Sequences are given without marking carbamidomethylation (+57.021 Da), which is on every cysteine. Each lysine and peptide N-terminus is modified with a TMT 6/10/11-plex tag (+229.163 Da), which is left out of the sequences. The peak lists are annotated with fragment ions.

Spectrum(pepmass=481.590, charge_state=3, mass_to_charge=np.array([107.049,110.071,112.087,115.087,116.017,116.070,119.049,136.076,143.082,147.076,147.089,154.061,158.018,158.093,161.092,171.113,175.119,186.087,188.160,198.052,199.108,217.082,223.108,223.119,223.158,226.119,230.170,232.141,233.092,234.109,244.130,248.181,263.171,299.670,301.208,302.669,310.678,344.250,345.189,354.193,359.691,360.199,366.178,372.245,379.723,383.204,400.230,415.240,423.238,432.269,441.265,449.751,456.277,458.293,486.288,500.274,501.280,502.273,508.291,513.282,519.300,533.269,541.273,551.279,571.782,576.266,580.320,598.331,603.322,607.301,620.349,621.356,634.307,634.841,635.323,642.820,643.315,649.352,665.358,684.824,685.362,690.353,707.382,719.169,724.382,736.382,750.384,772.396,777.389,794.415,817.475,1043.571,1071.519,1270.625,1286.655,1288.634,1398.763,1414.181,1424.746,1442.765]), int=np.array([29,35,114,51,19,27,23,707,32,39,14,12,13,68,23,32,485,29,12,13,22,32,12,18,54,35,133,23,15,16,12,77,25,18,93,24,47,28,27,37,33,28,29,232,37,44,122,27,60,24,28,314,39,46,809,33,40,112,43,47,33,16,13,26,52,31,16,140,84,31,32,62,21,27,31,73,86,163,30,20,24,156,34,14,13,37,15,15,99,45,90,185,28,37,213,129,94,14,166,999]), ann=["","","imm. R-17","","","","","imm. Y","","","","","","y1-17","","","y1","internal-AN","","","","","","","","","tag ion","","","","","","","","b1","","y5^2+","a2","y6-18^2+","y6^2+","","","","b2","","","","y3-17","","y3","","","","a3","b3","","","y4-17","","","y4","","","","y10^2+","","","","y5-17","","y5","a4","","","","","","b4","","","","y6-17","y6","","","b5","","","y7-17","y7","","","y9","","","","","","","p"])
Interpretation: AANYSSTSTRR
Match confidence: high
PTMs: only the fixed ones
Chemical formula: C56[13C]4H100N19[15N]O21
Bond coverage: 9 of 10
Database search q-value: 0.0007
Neutral mass: 1441.748 Da
Order taken from the database: T9-R10

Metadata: Species: Homo sapiens. Enzyme: trypsin. MS/MS acquired on Q Exactive HF-X. Multiply charged fragments may be listed at their singly charged m/z, since the data were charge-deconvoluted.